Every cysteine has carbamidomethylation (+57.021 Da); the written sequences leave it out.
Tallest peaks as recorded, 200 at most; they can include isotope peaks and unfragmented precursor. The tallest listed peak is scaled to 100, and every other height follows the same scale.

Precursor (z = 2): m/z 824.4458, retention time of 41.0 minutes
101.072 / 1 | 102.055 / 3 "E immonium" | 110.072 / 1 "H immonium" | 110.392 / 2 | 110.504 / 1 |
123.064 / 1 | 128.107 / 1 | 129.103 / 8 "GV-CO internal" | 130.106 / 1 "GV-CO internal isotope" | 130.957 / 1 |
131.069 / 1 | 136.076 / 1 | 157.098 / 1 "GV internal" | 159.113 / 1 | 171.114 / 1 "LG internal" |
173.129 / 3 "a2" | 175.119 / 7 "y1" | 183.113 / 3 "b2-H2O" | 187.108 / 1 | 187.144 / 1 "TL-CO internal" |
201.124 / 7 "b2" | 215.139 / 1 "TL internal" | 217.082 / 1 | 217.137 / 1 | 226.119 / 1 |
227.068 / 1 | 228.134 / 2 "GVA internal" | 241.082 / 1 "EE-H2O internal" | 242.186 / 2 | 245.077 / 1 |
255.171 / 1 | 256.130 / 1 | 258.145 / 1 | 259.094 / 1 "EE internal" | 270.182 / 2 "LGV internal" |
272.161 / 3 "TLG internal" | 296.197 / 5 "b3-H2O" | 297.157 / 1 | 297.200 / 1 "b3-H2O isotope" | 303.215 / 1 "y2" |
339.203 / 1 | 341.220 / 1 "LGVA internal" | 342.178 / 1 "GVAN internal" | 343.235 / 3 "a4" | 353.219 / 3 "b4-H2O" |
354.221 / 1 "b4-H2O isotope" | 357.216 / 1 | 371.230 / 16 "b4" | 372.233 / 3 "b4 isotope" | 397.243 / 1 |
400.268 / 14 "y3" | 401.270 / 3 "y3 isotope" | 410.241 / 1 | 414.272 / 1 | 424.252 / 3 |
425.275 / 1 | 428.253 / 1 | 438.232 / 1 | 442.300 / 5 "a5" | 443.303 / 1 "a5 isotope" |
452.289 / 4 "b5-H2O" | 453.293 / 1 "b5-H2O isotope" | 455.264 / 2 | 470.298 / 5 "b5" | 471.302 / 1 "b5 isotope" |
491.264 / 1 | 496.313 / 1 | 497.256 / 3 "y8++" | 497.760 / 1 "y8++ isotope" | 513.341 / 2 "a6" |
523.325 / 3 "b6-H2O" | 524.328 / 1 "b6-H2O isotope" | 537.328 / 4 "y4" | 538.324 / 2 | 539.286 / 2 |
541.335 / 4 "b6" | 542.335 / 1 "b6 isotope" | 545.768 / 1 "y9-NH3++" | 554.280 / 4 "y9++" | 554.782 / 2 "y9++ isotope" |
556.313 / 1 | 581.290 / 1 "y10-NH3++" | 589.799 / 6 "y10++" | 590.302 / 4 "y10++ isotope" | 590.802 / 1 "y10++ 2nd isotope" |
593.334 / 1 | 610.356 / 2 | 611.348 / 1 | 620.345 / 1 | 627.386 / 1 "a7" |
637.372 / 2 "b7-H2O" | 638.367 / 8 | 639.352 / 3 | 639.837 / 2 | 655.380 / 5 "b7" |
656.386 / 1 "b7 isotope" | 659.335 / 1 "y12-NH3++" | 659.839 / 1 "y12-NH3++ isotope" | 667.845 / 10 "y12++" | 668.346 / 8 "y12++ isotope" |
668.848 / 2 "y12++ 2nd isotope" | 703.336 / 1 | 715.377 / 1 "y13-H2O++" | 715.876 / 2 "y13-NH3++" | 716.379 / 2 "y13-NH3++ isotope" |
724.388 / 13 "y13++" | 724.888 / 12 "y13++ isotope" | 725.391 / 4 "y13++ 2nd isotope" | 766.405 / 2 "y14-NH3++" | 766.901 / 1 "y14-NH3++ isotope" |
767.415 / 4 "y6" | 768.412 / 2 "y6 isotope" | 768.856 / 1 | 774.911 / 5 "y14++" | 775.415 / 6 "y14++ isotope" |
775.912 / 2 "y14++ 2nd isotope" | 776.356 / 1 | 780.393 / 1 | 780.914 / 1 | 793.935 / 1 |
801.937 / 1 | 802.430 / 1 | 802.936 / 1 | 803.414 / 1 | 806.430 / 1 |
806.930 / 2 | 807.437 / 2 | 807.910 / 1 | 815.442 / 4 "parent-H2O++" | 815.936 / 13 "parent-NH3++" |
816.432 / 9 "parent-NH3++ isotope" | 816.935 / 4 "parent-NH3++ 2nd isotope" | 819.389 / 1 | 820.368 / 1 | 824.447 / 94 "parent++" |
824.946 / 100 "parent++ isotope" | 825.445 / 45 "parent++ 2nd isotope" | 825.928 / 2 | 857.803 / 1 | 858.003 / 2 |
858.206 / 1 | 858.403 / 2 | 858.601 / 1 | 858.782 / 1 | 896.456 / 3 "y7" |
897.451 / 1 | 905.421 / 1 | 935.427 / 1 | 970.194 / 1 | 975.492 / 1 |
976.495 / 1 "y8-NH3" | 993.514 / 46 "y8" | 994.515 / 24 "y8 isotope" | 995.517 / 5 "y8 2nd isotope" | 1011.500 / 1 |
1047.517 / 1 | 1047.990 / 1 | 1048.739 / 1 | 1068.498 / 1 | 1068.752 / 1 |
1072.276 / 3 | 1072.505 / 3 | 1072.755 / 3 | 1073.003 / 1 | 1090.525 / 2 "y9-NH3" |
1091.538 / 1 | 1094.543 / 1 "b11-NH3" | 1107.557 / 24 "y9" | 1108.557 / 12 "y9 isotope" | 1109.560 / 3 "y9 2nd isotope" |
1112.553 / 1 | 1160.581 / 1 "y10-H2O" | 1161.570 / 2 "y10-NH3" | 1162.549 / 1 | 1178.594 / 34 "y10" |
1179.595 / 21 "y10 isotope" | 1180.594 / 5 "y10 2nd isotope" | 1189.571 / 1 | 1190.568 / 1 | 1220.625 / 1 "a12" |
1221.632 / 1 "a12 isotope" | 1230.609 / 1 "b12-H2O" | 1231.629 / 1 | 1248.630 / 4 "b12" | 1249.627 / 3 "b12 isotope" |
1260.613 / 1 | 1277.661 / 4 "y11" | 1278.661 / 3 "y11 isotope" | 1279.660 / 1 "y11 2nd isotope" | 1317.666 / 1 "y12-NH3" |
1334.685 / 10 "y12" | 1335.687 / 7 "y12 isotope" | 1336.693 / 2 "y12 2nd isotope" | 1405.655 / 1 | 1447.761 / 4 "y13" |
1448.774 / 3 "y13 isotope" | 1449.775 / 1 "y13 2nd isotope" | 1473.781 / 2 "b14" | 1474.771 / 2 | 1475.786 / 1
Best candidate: VTLGVANPEETHPKR
How sure: confident, 99%
Mods: none
Elemental formula: C71H118N22O23
Explained intensity: 87%
Bonds covered: 13 of 14
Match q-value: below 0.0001
Residues whose order the peaks leave open: E10-T11

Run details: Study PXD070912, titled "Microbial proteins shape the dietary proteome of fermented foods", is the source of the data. Sample conditions: material: tempeh; extract: SDS lysate, S-Trap tryptic peptides. Protein cleavage by trypsin. Peptides were fragmented with HCD and the spectra were recorded on Orbitrap Exploris 480.